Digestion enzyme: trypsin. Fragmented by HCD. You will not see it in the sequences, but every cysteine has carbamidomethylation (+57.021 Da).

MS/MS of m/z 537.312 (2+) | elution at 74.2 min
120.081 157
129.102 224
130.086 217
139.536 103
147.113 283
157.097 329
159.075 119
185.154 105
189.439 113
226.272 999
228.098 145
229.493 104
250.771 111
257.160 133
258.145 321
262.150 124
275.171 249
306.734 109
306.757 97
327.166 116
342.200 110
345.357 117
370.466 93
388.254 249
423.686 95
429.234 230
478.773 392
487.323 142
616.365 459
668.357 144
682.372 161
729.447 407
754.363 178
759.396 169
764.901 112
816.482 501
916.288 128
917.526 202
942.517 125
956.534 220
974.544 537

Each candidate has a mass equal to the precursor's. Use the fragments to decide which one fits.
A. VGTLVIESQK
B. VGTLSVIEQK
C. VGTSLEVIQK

Which one? C, VGTSLEVIQK.

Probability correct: 0.99
Ion assignments: 147.113 y1, 275.171 y2, 388.254 y3, 487.323 y4, 616.365 y5, 729.447 y6, 816.482 y7, 917.526 y8, 974.544 y9, 157.097 b2, 258.145 b3, 130.086 y1-NH3, 257.160 y2-H2O, 956.534 y9-H2O, 478.773 y9-H2O++, 327.166 b4-H2O, 668.357 b7-H2O, 129.102 a2, 159.075 internal-GT, 342.200 internal-LEV, 429.234 internal-SLEV